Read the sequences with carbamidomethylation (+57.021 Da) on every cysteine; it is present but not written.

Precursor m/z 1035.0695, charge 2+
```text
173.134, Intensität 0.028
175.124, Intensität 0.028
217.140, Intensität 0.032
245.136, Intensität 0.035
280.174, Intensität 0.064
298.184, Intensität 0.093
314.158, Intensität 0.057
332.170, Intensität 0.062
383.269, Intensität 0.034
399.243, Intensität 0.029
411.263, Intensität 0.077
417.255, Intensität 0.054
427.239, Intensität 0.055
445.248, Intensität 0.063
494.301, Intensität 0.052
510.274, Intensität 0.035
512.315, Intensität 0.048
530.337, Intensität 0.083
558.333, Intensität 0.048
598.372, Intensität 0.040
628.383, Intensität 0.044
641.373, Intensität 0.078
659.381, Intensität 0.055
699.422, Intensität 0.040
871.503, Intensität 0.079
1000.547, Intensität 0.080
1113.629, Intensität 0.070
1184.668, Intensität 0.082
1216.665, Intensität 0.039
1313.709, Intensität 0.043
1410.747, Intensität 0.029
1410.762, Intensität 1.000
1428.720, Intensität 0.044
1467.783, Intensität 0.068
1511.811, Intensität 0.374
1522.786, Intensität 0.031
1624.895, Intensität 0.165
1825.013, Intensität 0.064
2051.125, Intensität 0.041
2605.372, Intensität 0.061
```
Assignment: FPSLLTPEALETAAGPVTVR (high, 99%)
Formula: C94H153N23O29 | Calculated mass: 2068.1205 Da | Share of listed intensity explained: 71% | Cleavages seen: 11 of 19 | From protein: MIO-dependent tyrosine 2,3-aminomutase (SRIMR7_04865, A0ABY3YUN7) | Residues: 14-33 | Organism: Streptomyces rimosus | Residues whose order the peaks leave open: F1-P2, S3-L4, T12-A13, G15-R20
Annotation:
```text
173.134, Intensität 0.028 (?)
175.124, Intensität 0.028 (?)
217.140, Intensität 0.032 (?)
245.136, Intensität 0.035 (?)
280.174, Intensität 0.064 (?)
298.184, Intensität 0.093 (?)
314.158, Intensität 0.057 (?)
332.170, Intensität 0.062 (?)
383.269, Intensität 0.034 (?)
399.243, Intensität 0.029 (?)
411.263, Intensität 0.077 (PSLL internal)
417.255, Intensität 0.054 (?)
427.239, Intensität 0.055 (b4-18)
445.248, Intensität 0.063 (b4)
494.301, Intensität 0.052 (?)
510.274, Intensität 0.035 (?)
512.315, Intensität 0.048 (?)
530.337, Intensität 0.083 (a5)
558.333, Intensität 0.048 (b5)
598.372, Intensität 0.040 (?)
628.383, Intensität 0.044 (y6)
641.373, Intensität 0.078 (b6-18)
659.381, Intensität 0.055 (b6)
699.422, Intensität 0.040 (y7)
871.503, Intensität 0.079 (y9)
1000.547, Intensität 0.080 (y10)
1113.629, Intensität 0.070 (y11)
1184.668, Intensität 0.082 (y12)
1216.665, Intensität 0.039 (?)
1313.709, Intensität 0.043 (y13)
1410.747, Intensität 0.029 (?)
1410.762, Intensität 1.000 (y14)
1428.720, Intensität 0.044 (?)
1467.783, Intensität 0.068 (?)
1511.811, Intensität 0.374 (y15)
1522.786, Intensität 0.031 (?)
1624.895, Intensität 0.165 (y16)
1825.013, Intensität 0.064 (y18)
2051.125, Intensität 0.041 (?)
2605.372, Intensität 0.061 (?)
```

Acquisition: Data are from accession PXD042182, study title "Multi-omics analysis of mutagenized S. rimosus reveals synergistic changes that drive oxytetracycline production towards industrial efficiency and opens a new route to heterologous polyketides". Origin (species): Streptomyces rimosus subsp. rimosus. Conditions of this sample: material: cells. Digested with trypsin. Measured on Q Exactive HF. Peaks come from MaxQuant's processed lists, in which most multiply charged fragments are given as 1+.